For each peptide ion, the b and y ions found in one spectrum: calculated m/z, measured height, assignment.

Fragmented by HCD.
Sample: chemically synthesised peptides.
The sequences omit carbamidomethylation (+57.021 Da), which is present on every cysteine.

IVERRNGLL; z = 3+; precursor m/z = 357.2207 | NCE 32
132.102	243	y1
213.160	24	b2
245.186	57	y2
327.706	23	b5(2+)
364.730	215	y6(2+)
384.727	65	b6(2+)
413.238	247	b7(2+)
429.251	254	y7(2+)
469.780	27	b8(2+)
478.785	999	y8(2+)
572.352	24	y5

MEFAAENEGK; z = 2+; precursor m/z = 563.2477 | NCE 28
147.113	304	y1
261.090	579	b2
408.159	118	b3
447.220	66	y4
647.299	381	y6
718.337	350	y7
865.405	999	y8
994.448	217	y9

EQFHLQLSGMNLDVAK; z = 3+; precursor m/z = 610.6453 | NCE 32
147.113	282	y1
218.150	353	y2
258.108	81	b2
317.218	335	y3
392.193	71	b6(2+)
395.710	47	y7(2+)
405.177	16	b3
424.221	15	y8(2+)
432.245	443	y4
448.735	24	b7(2+)
467.737	23	y9(2+)
520.762	17	b9(2+)
542.236	143	b4
545.329	369	y5
655.320	388	b5
659.372	999	y6
699.845	14	b12(2+)
713.380	55	y13(2+)
783.378	408	b6
786.914	71	y14(2+)
790.413	265	y7
847.434	835	y8
896.462	128	b7
934.466	786	y9
983.495	30	b8
1040.516	80	b9
1047.550	159	y10
1171.556	23	b10
1175.609	23	y11
1288.693	50	y12

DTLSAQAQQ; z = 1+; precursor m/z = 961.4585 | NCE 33
147.076	942	y1
217.082	852	b2
275.135	727	y2
330.166	613	b3
346.172	400	y3
417.198	999	b4
474.231	325	y4
488.235	491	b5
545.268	138	y5
616.294	471	b6
632.300	43	y6
687.331	894	b7
815.389	62	b8

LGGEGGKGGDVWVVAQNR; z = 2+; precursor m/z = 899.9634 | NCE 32
175.119	322	y1
228.134	111	b3
357.177	102	b4
357.182	102	b9(2+)
417.220	94	y3
488.258	537	y4
587.326	371	y5
599.315	148	b7
664.857	130	y12(2+)
686.394	270	y6
693.368	98	y13(2+)
721.879	218	y14(2+)
786.400	122	y15(2+)
814.911	227	y16(2+)
828.385	176	b10
843.421	516	y17(2+)
872.474	402	y7
927.453	136	b11
971.542	410	y8
1143.591	246	y10
1200.612	999	y11
1212.601	130	b13
1311.669	80	b14
1442.750	171	y14

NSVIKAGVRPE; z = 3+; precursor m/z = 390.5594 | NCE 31
148.060	10	y1
202.082	62	b2
245.113	112	y2
250.645	9	y4(2+)
279.156	6	y5(2+)
301.151	25	b3
314.674	7	y6(2+)
378.722	512	y7(2+)
401.214	174	y3
414.235	3	b4
435.264	315	y8(2+)
484.798	30	y9(2+)
500.283	89	y4
528.314	55	y10(2+)
557.304	466	y5
628.341	999	y6
756.436	243	y7
869.520	43	y8